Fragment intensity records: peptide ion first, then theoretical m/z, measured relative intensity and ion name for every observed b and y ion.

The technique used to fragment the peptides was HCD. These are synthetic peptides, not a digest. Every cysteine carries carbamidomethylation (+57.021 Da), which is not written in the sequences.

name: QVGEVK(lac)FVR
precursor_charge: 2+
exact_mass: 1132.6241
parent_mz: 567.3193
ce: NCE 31
mz: [175.119,228.134,274.187,285.156,357.195,360.724,421.256,480.263,503.290,513.267,621.372,720.440,849.483,906.504,1005.573]
i: [99.9,18.8,22.3,7.9,45.8,2.5,31.4,6.5,5.1,4.6,54.3,47.0,18.4,100.0,4.4]
ion: ["y1","b2","y2","b3","b6 2+","y5 2+","y3","b8 2+","y8 2+","b5","y4","y5","y6","y7","y8"]

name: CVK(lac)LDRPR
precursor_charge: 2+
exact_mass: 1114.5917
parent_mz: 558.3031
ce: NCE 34
mz: [175.119,272.172,328.696,428.273,428.754,478.288,543.300,656.384,856.500,955.568]
i: [29.7,52.3,2.6,100.0,15.2,12.5,10.6,16.9,28.2,2.2]
ion: ["y1","y2","y5 2+","y3","y6 2+","y7 2+","y4","y5","y6","y7"]

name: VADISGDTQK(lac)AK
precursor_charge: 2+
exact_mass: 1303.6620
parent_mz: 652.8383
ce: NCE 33
mz: [147.113,171.113,218.150,286.140,381.703,399.224,418.266,453.730,486.256,510.272,543.277,546.325,603.304,647.372,658.304,759.352,762.399,819.421,906.453,1019.537,1087.527,1134.564,1205.601]
i: [3.3,21.5,4.0,72.7,0.2,2.4,14.7,1.2,1.9,0.7,0.2,4.5,1.3,17.7,0.3,0.2,7.8,38.3,100.0,15.4,0.2,28.3,10.1]
ion: ["y1","b2","y2","b3","y6 2+","b4","y3","y8 2+","b5","y9 2+","b6","y4","y11 2+","y5","b7","b8","y6","y7","y8","y9","b10","y10","y11"]

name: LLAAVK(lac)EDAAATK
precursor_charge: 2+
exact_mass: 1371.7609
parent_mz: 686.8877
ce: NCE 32
mz: [147.113,227.175,248.160,298.213,319.198,353.174,369.250,390.235,453.232,461.272,468.318,502.767,538.285,563.311,573.804,576.299,630.346,668.434,705.341,797.477,905.457,1004.526,1054.578,1075.563,1125.615,1146.600,1259.684]
i: [27.6,100.0,18.9,86.2,11.7,1.6,30.3,15.2,10.2,16.3,2.6,28.5,9.7,1.8,5.3,26.7,5.4,4.7,58.9,3.2,80.9,54.2,3.4,39.0,2.2,45.6,4.2]
ion: ["y1","b2","y2","b3","y3","y7 2+","b4","y4","y8 2+","y5","b5","y9 2+","y10 2+","b11 2+","y11 2+","y6","y12 2+","b6","y7","b7","y8","y9","b10","y10","b11","y11","y12"]